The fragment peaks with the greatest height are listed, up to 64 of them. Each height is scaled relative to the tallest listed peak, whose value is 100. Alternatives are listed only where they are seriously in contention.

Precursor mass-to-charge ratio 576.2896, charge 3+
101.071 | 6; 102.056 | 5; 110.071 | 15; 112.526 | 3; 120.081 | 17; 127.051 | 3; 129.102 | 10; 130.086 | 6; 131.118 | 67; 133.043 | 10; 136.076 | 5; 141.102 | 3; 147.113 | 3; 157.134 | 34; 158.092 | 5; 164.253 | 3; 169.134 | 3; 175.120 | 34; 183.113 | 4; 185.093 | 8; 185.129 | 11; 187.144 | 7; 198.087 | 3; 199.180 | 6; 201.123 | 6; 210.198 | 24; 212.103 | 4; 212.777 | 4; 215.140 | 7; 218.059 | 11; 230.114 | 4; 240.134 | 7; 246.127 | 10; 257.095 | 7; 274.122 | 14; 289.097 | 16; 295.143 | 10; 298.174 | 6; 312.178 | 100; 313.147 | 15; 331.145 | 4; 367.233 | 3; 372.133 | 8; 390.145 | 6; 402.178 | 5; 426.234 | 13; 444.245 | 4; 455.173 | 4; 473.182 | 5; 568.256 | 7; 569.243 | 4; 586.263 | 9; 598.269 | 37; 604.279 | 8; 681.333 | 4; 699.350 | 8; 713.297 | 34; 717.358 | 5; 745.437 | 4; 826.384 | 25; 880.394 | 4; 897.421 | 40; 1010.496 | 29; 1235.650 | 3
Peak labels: 175.120 y1+ +R; 312.178 y2+ +H; 598.269 y5+ +GND; 713.297 y6+ +D; 826.384 y7+ +I; 897.421 y8+ +A; 1010.496 y9+ +I; 274.122 b2+ +LC[+57.0215]; 331.145 b3+ +G; 402.178 b4+ +A; 604.279 b6+ +TT; 717.358 b7+ +I; 158.092 y1-NH3+; 880.394 y8-NH3+; 586.263 b6-H2O+; 699.350 b7-H2O+; 246.127 a2+; 157.134 int. IA-CO; 185.129 int. IA; 187.144 int. TI-CO; 212.103 int. GAT-H2O; 215.140 int. TI; 218.059 int. C[+57.0215]G; 230.114 int. GAT; 289.097 int. C[+57.0215]GA; 390.145 int. C[+57.0215]GAT; 110.071 imm(H); 133.043 imm(C(cam))
Peptide matches: {"LC[+57.0215]GATTIIAIDGNDHR": "99%"}
Mods: carbamidomethylation on C2; Elemental formula: C71H119N23O25S; Theoretical neutral mass: 1725.8468 Da; Precursor error: +0.1 ppm; Backbone bonds with an ion: 11 of 15; From protein: Alcohol dehydrogenase (adh, Q0KDL6); Position in protein: 205-220; Protein's organism: Cupriavidus necator; Neutral mass: 1725.847 Da; Order not fixed by the main ion series: L1-C2, G12-D14

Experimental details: The sample analysed here came from Cupriavidus necator H16. Recorded for this sample: strain: Re2058/pCB113 (derived from H16); material: promoter pull-down eluate from crude protein extract; medium: mineral salts medium with canola oil and urea; treatment: promoter DNA pull-down. For digestion, trypsin was used. Instrument of acquisition: Q Exactive HF. The peak lists were processed by MaxQuant, which moves fragments of known charge to their 1+ m/z.